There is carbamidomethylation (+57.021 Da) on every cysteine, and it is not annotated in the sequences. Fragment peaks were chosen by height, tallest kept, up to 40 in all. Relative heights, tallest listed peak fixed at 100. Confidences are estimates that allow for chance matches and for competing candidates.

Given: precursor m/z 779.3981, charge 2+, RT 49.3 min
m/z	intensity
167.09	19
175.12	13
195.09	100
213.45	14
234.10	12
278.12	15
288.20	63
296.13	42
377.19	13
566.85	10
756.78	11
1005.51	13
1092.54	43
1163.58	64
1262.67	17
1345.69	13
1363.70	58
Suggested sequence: GHTVASASTLETDLR
Assignment confidence: near certain, 99%
Matched intensity: 88%
Bond coverage: 7 of 14
Precursor neutral mass: 1556.782 Da
Order not fixed by the main ion series: G1-H2, A7-D13
Annotation: a2 = 167.09, y1 = 175.12, b2 = 195.09, b3-H2O = 278.12, y2 = 288.20, b3 = 296.13, b4-H2O = 377.19, y9 = 1005.51, y10 = 1092.54, y11 = 1163.58, y13-H2O = 1345.69, y13 = 1363.70

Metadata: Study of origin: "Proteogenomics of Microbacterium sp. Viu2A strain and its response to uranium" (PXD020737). The sample was taken from Microbacterium sp. Sample details: strain: Viu2A. Enzyme used for proteolysis: trypsin. The mass spectrometer used for acquisition was Q Exactive HF.